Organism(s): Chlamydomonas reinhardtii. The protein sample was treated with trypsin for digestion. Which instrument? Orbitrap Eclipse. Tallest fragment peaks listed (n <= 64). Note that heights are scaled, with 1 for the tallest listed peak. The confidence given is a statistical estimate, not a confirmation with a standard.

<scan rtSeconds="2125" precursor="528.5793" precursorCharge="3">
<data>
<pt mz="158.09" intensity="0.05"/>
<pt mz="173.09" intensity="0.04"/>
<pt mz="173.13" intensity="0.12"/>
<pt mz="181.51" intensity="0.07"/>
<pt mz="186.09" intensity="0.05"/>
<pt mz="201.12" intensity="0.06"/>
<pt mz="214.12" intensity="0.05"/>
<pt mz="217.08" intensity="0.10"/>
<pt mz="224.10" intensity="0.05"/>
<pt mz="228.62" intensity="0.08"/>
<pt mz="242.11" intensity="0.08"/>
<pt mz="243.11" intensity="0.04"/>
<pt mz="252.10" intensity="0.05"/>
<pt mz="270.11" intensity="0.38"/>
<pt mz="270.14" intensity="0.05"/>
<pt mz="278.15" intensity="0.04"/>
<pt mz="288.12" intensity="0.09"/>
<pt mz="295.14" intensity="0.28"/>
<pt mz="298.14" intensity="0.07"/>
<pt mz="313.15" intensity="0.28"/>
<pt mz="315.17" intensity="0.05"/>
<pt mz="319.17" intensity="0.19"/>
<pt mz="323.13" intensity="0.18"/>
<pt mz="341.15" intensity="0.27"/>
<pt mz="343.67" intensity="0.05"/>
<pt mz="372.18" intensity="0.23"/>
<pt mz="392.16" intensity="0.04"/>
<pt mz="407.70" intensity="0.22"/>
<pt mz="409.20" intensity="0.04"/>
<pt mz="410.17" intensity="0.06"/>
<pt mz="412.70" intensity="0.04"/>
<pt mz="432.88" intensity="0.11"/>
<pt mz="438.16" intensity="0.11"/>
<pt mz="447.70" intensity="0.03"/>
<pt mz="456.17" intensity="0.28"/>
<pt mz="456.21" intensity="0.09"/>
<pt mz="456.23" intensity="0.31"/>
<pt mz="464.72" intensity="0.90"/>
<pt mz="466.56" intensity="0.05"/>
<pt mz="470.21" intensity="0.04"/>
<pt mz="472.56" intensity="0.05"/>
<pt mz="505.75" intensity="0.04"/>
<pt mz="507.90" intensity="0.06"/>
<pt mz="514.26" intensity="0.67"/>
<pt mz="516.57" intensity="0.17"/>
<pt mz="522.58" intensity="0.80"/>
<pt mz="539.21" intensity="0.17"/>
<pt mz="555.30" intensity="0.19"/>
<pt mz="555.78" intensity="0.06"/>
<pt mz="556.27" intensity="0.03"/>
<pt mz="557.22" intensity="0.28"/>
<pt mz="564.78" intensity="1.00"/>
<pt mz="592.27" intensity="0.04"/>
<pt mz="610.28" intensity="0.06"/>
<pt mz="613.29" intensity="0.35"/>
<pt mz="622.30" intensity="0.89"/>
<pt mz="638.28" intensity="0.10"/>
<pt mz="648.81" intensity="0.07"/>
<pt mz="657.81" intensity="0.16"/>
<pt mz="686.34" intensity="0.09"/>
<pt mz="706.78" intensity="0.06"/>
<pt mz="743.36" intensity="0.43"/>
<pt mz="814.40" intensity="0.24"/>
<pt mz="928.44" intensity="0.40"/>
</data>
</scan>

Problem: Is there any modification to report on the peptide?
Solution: Yes, cyclisation to pyroglutamate on the N-terminus.

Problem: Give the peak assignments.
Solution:
319.17  y3
456.23  y4
228.62  y4 2+
555.30  y5
278.15  y5 2+
686.34  y6
343.67  y6 2+
743.36  y7
372.18  y7 2+
814.40  y8
407.70  y8 2+
928.44  y9
464.72  y9 2+
514.26  y10 2+
564.78  y11 2+
622.30  y12 2+
657.81  y13 2+
472.56  y14 3+
270.11  b3
341.15  b4
456.17  b5
557.22  b6
158.09  y1-NH3
456.21  y9-NH3 2+
505.75  y10-NH3 2+
555.78  y11-H2O 2+
556.27  y11-NH3 2+
613.29  y12-H2O 2+
648.81  y13-H2O 2+
252.10  b3-H2O
323.13  b4-H2O
438.16  b5-H2O
539.21  b6-H2O
638.28  b7-H2O
242.11  a3
313.15  a4
522.58  prec-H2O 3+
173.09  internal TA
173.13  internal TV-CO
186.09  internal NA
201.12  internal TV
214.12  internal VN
217.08  internal DT
243.11  internal NAG
288.12  internal TAD
315.17  internal TVN

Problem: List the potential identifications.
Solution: (pyro)-QGTADTVNAGMVHGSR [99%]